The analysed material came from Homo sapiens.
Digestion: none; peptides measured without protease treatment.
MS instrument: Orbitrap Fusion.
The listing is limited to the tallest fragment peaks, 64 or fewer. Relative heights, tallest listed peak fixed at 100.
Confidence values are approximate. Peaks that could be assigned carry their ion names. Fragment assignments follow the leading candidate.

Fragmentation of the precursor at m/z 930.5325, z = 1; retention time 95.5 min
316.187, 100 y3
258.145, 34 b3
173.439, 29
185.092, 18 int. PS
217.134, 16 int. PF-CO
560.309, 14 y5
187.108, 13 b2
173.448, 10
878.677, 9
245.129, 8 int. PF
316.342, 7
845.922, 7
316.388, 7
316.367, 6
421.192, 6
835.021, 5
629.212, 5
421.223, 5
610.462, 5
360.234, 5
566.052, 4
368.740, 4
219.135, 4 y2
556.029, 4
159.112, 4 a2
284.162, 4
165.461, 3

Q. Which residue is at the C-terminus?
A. Residue: leucine or isoleucine (L/I).

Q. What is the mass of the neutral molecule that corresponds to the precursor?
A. First m/z − 1.00728, then × 1: 929.525 Da.

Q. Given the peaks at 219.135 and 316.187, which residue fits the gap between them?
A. Subtraction gives 97.052, which matches the residue mass of proline (P) (97.053).

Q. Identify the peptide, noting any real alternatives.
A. SVALPFPSI - 98%

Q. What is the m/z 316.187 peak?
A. The ion observed at m/z 316.187 is y3. It represents the last 3 residues (PSI), charge 1+.

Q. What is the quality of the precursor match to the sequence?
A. Calculation gives m/z 930.5295, hence an error of +3.2 ppm.